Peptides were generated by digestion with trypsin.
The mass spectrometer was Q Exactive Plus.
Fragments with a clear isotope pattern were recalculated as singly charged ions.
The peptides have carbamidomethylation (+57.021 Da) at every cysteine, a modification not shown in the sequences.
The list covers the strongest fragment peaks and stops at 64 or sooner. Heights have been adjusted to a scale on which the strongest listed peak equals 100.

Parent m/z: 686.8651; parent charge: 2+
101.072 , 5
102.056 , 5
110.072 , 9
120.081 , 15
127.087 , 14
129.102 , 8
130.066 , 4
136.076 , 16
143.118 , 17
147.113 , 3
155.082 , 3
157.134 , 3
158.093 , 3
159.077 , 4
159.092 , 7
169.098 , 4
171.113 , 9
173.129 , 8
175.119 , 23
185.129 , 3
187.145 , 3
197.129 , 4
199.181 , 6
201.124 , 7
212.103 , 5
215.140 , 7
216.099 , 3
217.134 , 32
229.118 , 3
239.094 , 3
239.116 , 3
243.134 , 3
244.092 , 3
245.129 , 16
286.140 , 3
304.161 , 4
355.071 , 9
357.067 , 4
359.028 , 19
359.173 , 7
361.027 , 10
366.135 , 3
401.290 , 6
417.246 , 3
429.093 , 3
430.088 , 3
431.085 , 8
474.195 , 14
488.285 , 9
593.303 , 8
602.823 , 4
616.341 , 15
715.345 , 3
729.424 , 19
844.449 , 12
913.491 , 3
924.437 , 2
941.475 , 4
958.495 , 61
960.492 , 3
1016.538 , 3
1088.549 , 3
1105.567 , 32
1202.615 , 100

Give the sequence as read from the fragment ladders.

Precursor record: m/z 686.8651 | charge 2+ | neutral mass 1371.716 Da.

The y-ion series, read from the C-terminus, with a start of 19.018 (water plus a proton):
y1 175.119: +156.101 = R
y2 304.161: +129.042 = E
y3 417.246: +113.085 = L/I
y4 488.285: +71.039 = A
y5 616.341: +128.056 = Q
y6 729.424: +113.083 = L/I
y7 844.449: +115.025 = D
y8 958.495: +114.046 = N
y9 1105.567: +147.072 = F
y10 1202.615: +97.048 = P
From: last y ion; to: whole peptide (MH+); difference: 170.11 = a gap that may be A + V, or G + L/I (this step gives no order)

These steps get as far as {170.11}PFNDLQALER, leaving the gaps open. L stands for leucine or isoleucine, which have the same mass.

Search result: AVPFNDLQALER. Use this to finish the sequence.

The gap of 170.11 is AV, calculated 170.106.
Calculated mass 1371.715 Da; observed 1371.716 Da.

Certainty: 0.99
Ion assignments: 101.072: imm. Q, 102.056: imm. E, 120.081: imm. F, 143.118: a2, 157.134: internal AL-CO, 158.093: y1-NH3, 171.113: b2, 175.119: y1, 185.129: internal AL, 197.129: internal VP, 201.124: internal DL-CO, 215.140: internal LE-CO, 217.134: internal PF-CO, 229.118: internal DL, 243.134: internal LE, 245.129: internal PF, 304.161: y2, 359.173: internal PFN, 417.246: y3, 474.195: internal PFND, 488.285: y4, 593.303: y10-NH3²⁺, 616.341: y5, 715.345: internal PFNDLQ, 729.424: y6, 844.449: y7, 941.475: y8-NH3, 958.495: y8, 1105.567: y9, 1202.615: y10